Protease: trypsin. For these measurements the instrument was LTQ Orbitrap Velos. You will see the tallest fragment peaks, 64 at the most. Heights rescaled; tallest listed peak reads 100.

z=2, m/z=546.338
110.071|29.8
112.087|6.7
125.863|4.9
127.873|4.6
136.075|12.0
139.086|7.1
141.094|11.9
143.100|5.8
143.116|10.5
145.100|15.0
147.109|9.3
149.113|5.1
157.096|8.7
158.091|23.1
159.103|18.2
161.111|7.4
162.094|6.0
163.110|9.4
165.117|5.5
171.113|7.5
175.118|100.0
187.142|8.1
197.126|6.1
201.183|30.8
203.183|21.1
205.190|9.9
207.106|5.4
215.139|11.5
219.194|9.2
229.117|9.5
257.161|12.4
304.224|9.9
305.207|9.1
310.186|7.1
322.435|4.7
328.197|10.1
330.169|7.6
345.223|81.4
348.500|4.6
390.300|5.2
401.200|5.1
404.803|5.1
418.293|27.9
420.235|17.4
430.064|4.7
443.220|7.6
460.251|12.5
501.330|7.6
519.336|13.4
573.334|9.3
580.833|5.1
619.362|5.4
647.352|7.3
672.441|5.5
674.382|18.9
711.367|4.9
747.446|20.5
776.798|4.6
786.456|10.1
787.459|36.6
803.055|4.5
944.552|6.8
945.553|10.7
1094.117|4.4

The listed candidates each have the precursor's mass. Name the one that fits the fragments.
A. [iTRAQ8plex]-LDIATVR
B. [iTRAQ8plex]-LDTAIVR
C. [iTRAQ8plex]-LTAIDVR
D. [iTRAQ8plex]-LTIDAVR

D, sequence [iTRAQ8plex]-LTIDAVR.

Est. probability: 95%
Annotated peaks: y1 (175.118), y3 (345.223), y4 (460.251), y5 (573.334), y6 (674.382), b1 (418.293), b2 (519.336), b4 (747.446), y1-NH3 (158.091), y2-NH3 (257.161), y3-NH3 (328.197), y4-NH3 (443.220), b2-H2O (501.330), a1 (390.300), int(AV-CO) (143.116), int(AV) (171.113), int(TI-CO) (187.142), int(TI-H2O) (197.126), int(TI) (215.139), int(ID) (229.117), int(TIDA) (401.200), imm. R-NH3 (112.087)